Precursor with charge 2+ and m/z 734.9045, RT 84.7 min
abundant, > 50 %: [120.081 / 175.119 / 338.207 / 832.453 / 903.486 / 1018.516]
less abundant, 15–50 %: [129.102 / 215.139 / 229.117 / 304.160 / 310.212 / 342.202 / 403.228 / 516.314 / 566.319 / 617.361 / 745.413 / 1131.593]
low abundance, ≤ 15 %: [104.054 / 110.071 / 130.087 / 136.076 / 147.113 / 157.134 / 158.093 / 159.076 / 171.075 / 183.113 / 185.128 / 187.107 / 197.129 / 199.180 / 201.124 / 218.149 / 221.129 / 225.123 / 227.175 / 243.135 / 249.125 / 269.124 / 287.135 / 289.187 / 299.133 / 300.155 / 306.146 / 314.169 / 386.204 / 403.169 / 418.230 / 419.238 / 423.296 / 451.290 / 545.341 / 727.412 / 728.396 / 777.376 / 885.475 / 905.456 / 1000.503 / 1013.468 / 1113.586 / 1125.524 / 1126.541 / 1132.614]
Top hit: [-17.0265]-QLILDASQTIVER
Match confidence: 99%
Other candidates: none
Modifications: cyclisation to pyroglutamate on the N-terminus
Backbone bonds with an ion: 11 of 12
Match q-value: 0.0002
Order not fixed by the main ion series: Q1-L2
Fragment annotation:
1018.52  y9
832.45  y7
903.49  y8
338.21  b3
175.12  y1
403.23  y3
617.36  y5
310.21  a3
342.20  internal ILD
229.12  internal LD
1131.59  y10
304.16  y2
566.32  b5
215.14  internal TI
745.41  y6
516.31  y4
199.18  internal LI-CO
300.16  internal LDA
1000.50  y9-H2O
885.48  y8-H2O
201.12  internal LD-CO
451.29  b4
197.13  a2
225.12  b2
386.20  y3-NH3
287.14  y2-NH3
227.18  internal LI
727.41  y6-H2O
728.40  y6-NH3
423.30  a4
158.09  y1-NH3
1113.59  y10-H2O
Probably co-isolated: TGFFMGGKDAILALDMIEAAK [z=3] - y1 147.11, b2 159.08, y2 218.15, y3 289.19, b3 306.15, y4 418.23, y7 777.38

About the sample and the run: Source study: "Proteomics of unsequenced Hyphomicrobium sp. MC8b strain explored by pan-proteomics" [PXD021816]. Species of origin: Hyphomicrobium sp. MC8b. Sample details: strain: MC8b; material: cells; medium: mineral minimal medium; time: exponential phase; genome: PRJEB40967. Protease: trypsin. Which instrument? Q Exactive HF.